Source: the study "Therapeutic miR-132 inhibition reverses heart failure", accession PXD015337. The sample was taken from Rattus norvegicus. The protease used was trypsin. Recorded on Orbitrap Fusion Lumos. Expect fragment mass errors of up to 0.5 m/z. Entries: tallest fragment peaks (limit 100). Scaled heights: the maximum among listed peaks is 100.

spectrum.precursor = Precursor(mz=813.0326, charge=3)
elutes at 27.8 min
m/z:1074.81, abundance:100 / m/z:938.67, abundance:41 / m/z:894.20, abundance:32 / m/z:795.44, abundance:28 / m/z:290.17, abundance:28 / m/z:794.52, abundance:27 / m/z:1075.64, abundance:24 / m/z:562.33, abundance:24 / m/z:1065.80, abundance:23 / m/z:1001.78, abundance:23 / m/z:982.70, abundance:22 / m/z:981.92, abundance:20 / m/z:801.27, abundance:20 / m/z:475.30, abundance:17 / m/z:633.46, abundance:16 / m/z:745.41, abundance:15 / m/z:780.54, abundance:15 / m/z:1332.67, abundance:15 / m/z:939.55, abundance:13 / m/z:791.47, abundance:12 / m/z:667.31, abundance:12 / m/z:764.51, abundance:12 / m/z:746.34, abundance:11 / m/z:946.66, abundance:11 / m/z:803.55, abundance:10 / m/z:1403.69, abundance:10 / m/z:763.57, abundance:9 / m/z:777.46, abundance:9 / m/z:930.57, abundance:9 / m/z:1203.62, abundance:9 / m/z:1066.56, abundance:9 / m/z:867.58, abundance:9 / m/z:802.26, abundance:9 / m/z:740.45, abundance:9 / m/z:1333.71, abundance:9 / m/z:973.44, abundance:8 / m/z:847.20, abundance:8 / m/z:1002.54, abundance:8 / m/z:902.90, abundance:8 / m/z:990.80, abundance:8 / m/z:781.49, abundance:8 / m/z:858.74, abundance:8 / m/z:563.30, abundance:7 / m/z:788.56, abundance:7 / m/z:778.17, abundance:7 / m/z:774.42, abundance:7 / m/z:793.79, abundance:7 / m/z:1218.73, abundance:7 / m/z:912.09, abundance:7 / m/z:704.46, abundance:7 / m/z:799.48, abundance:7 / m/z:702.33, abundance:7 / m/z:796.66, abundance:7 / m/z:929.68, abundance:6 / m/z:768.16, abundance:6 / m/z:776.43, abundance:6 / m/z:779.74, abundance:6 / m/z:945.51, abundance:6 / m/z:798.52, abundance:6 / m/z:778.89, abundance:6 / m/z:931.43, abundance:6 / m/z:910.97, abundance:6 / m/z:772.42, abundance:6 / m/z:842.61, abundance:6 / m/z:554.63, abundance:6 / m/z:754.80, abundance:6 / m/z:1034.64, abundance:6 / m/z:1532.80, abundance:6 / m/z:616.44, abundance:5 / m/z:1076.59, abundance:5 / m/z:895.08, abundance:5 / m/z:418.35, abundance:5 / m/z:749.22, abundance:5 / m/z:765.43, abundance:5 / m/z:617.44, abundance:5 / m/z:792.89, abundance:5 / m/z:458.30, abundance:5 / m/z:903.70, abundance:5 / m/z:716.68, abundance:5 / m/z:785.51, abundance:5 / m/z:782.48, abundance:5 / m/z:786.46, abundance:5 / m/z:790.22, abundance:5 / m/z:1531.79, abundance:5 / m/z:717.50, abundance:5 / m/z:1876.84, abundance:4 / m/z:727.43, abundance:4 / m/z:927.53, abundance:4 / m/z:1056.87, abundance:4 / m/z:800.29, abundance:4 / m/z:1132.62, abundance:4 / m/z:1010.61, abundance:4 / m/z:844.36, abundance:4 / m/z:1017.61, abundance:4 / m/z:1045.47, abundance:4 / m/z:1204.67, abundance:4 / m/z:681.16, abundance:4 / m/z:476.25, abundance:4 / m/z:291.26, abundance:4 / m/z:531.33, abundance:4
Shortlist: {"IAAMASAEGQDSAEAQDSAASGKPSS": "confident"}
Molecular formula: C96H157N29O43S
Calculated mass: 2436.0711 Da
Source protein: Large ribosomal subunit protein mL64 (Gadd45gip1, Q5XJW2)
Measured neutral mass: 2436.076 Da
Residues the ladder does not order: I1-A7, G9-Q10, P24-S26
Fragment ions:
* 1074.81 = b23++
* 938.67 = b20++
* 894.20 = b19-H2O++
* 290.17 = y3+
* 562.33 = y6+
* 1065.80 = b23-H2O++
* 475.30 = y5+
* 633.46 = y7+
* 745.41 = b8+
* 1332.67 = b14+
* 791.47 = y9+
* 1403.69 = b15+
* 930.57 = b10+
* 1203.62 = b13+
* 867.58 = b18++
* 1333.71 = b14+ isotope
* 847.20 = y18++
* 563.30 = y6+ isotope
* 704.46 = y8+
* 702.33 = b15++
* 931.43 = b10+ isotope
* 1034.64 = y11+
* 616.44 = b7+
* 418.35 = y4+
* 1531.79 = b16+
* 727.43 = b8-H2O+
* 1132.62 = b12+
* 1010.61 = b22++
* 1045.47 = b11+
* 1204.67 = b13+ isotope
* 476.25 = y5+ isotope